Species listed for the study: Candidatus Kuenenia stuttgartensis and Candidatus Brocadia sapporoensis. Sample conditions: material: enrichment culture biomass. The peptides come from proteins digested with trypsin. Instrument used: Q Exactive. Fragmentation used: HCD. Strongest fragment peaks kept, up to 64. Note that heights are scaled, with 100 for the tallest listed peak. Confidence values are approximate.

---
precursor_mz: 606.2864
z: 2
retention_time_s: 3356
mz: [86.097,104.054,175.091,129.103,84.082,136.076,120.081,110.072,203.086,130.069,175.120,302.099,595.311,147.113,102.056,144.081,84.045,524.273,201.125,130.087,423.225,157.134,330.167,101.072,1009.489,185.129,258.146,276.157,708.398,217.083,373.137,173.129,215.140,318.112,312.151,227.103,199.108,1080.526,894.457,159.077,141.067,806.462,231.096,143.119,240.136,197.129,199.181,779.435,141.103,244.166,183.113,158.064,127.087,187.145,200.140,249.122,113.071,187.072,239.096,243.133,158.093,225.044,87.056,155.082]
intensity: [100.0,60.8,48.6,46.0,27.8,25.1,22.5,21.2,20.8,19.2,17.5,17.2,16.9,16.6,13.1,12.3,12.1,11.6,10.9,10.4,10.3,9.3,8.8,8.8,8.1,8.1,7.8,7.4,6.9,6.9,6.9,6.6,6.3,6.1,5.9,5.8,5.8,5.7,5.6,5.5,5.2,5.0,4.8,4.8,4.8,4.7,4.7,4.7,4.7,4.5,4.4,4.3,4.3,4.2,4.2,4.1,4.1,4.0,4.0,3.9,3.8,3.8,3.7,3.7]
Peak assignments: E-H2O immonium at 84.05, K-NH3 immonium at 84.08, L/I immonium at 86.10, E immonium at 102.06, M immonium at 104.05, F immonium at 120.08, y1-H2O at 129.10, y1-NH3 at 130.09, y1 at 147.11, AI-CO internal at 157.13, AD-CO internal at 159.08, a2 at 175.09, AI internal at 185.13, AD internal at 187.07, b2 at 203.09, TF internal at 249.12, y2-H2O at 258.15, y2 at 276.16, ADD internal at 302.10, b3 at 318.11, ADDA internal at 373.14, y3 at 423.23, y4 at 524.27, y5 at 595.31, y6 at 708.40, y7 at 779.44, y8 at 894.46, y9 at 1009.49, y10 at 1080.53
Proposed peptide: MADDAIATFEK, firm
Chemical formula: C52H82N12O19S; Error: +3.5 ppm; Share of listed intensity explained: 68%; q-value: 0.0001; From protein: Uncharacterized protein (KsCSTR_36770, Q1Q6D5); Precursor neutral mass: 1210.558 Da